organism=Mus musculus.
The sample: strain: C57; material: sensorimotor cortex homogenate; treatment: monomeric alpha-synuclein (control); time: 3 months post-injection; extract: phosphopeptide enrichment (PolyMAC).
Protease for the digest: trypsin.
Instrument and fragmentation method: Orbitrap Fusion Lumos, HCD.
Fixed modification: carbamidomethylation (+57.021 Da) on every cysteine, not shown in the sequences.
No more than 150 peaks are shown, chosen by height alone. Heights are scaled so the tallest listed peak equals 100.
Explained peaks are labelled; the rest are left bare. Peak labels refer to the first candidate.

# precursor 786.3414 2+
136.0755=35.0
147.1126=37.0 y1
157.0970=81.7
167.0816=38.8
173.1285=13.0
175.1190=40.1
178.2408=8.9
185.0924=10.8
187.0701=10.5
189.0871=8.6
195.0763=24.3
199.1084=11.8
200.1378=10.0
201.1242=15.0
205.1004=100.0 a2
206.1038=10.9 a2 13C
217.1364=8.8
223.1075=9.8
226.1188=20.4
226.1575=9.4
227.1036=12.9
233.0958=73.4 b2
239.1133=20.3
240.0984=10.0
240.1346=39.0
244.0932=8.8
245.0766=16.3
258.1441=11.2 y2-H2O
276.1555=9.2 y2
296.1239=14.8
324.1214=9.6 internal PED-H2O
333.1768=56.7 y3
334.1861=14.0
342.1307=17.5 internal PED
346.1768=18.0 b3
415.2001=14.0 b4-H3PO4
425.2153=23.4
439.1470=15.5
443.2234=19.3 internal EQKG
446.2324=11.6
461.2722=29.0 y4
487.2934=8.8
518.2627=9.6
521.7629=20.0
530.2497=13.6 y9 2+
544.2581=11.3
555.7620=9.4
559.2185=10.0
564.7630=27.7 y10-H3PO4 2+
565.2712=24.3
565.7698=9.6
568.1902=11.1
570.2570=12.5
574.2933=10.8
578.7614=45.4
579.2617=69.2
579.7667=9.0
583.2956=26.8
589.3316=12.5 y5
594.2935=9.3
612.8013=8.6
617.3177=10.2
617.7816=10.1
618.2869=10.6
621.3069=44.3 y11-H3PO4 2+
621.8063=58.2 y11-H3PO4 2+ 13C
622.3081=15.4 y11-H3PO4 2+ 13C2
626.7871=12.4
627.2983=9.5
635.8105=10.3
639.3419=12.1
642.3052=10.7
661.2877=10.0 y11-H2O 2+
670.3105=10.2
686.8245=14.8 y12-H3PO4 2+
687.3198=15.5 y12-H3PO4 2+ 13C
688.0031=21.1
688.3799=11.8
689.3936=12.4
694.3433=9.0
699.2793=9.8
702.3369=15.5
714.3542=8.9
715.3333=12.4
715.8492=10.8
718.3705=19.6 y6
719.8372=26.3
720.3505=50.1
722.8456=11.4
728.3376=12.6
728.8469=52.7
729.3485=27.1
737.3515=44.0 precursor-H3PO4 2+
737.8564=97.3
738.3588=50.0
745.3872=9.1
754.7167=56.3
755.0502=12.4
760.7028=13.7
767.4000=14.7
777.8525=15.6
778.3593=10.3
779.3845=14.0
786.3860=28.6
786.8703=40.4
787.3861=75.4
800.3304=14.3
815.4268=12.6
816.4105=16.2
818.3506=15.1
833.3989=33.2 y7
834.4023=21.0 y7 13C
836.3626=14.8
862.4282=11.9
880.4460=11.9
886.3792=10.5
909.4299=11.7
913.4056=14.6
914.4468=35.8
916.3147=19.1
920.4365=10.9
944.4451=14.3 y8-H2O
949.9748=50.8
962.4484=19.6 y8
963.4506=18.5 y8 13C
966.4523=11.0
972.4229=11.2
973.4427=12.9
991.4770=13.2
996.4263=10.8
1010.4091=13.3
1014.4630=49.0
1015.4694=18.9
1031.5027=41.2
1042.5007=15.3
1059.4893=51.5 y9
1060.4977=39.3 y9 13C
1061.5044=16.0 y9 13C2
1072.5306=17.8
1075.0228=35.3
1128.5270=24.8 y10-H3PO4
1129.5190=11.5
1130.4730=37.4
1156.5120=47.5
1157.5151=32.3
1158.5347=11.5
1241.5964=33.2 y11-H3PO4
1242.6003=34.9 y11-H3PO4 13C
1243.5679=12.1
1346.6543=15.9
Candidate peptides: {"TMIS(ph)PEDEQKGEK": "99%"}
Modified residues: phosphorylation on S4
Formula: C61H103N16O28PS
Mass error: +6.1 ppm
Cleavages seen: 11 of 12
Measured neutral mass: 1570.668 Da
Termini: one end was not made by the enzyme